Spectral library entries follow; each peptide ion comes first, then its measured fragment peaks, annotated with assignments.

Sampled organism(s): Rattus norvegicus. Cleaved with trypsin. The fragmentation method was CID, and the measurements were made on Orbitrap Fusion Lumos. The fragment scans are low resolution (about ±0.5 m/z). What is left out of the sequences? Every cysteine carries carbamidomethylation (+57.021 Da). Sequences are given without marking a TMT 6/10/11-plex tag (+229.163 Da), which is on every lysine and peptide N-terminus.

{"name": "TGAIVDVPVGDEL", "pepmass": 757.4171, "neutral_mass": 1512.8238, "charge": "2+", "msms": [[885.49, 1000, "b7"], [629.30, 772, "y6"], [658.26, 335], [729.37, 309], [1022.18, 157], [736.28, 130], [739.28, 123], [630.25, 112, "y6 isotope"], [644.27, 103], [748.25, 102, "p-H2O++"], [1081.62, 94, "b9"], [681.79, 92], [572.34, 75, "b4"], [498.25, 73], [713.46, 71], [748.92, 70], [671.41, 68, "b5"], [682.81, 63], [942.45, 63, "y9"], [691.69, 60], [728.50, 60], [843.34, 54, "y8"], [740.28, 50], [786.43, 49, "b6"], [941.25, 46], [707.83, 45], [610.19, 44], [745.84, 42], [582.24, 41], [1090.64, 39], [947.63, 39], [886.40, 38, "b7 isotope"], [935.31, 37], [712.29, 36], [943.42, 36, "y9 isotope"], [700.70, 35], [650.28, 34], [735.20, 33], [628.37, 33], [721.48, 33], [730.49, 32], [611.27, 32], [965.56, 31], [376.24, 31, "y3"], [666.93, 30], [675.45, 30], [674.62, 30], [696.39, 30], [890.57, 29], [585.77, 29], [665.60, 28], [711.46, 28], [742.81, 28], [686.39, 27], [624.19, 27], [987.55, 27], [743.53, 26], [692.91, 26], [640.19, 25], [642.45, 24], [884.52, 24], [567.11, 24], [724.27, 24], [708.73, 23]]}
Certainty: 99%

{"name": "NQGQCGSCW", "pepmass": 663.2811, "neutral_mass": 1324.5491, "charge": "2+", "msms": [[654.23, 1000, "p-H2O++"], [630.71, 735], [532.27, 529], [461.19, 511], [657.32, 491, "b4"], [961.45, 474, "b7"], [1121.47, 469, "b8"], [631.40, 444], [645.45, 390], [550.24, 324], [504.26, 309], [301.21, 309], [552.29, 305], [849.35, 258], [230.19, 255], [365.08, 253, "y2"], [817.31, 252, "b5"], [654.86, 244], [608.78, 210], [636.92, 179], [477.34, 177], [433.25, 168], [459.21, 166], [509.14, 158, "y4"], [480.84, 156], [651.26, 151], [640.42, 148], [1167.63, 147], [647.22, 145], [646.52, 136], [874.34, 133, "b6"], [867.52, 132], [472.24, 130, "b2"], [619.58, 121], [506.64, 120], [673.46, 113], [632.31, 100], [543.44, 100], [629.67, 100], [854.20, 98, "y7"], [624.15, 95], [273.17, 94], [561.24, 93], [617.36, 92], [344.21, 85, "b1"], [982.38, 81, "y8"], [609.95, 81], [915.27, 80], [528.85, 73], [641.27, 71], [907.01, 70], [376.23, 70], [572.25, 69], [649.39, 66], [643.55, 65], [642.10, 63], [452.10, 63, "y3"], [797.22, 62, "y6"], [626.02, 61], [446.88, 61], [392.13, 59], [916.10, 59], [1104.40, 58, "b8-NH3"], [544.39, 58]]}
Certainty: 99%